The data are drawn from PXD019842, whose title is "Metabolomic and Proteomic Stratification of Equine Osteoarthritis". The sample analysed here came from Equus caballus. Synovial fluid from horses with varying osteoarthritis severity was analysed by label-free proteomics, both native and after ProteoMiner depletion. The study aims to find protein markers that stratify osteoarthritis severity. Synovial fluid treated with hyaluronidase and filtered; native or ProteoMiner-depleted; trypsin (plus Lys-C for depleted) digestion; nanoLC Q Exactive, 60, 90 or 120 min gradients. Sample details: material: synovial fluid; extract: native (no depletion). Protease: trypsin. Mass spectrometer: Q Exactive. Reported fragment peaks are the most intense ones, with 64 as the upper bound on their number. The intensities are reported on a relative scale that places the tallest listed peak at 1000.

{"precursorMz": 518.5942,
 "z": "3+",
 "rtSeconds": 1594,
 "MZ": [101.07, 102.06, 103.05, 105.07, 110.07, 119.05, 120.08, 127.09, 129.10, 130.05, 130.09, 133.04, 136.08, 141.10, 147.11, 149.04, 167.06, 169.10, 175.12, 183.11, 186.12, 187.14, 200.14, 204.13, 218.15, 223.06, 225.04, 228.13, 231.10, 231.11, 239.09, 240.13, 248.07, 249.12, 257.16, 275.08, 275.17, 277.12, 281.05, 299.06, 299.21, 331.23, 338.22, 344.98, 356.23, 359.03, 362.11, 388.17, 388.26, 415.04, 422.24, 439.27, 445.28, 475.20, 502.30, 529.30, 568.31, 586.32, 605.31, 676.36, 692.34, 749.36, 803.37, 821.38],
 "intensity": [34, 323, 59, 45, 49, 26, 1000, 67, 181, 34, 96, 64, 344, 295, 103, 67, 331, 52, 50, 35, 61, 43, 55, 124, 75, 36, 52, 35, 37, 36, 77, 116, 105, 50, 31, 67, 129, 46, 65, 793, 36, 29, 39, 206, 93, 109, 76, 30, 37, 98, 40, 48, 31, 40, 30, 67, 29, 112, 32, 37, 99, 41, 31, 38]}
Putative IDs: {"[+57.0215]-KAVTEFESC[+57.0215]NLAK": "75%", "K[+57.0215]AVTEFESC[+57.0215]NLAK": "15%"}
Species: Equus caballus
Explained peaks (first sequence): 147.11 [y1] | 218.15 [y2] | 331.23 [y3] | 445.28 [y4] | 605.31 [y5] | 692.34 [y6] | 821.38 [y7] | 186.12 [b1] | 257.16 [b2] | 356.23 [b3] | 586.32 [b5] | 129.10 [y1-H2O] | 130.09 [y1-NH3] | 200.14 [y2-H2O] | 803.37 [y7-H2O] | 240.13 [b2-NH3] | 120.08 [b2-H2O^2] | 338.22 [b3-H2O] | 439.27 [b4-H2O] | 568.31 [b5-H2O] | 362.11 [internal SC[+57.0215]N] | 388.17 [internal C[+57.0215]NL] | 475.20 [internal SC[+57.0215]NL] | 102.06 [immonium E] | 133.04 [immonium C(cam)]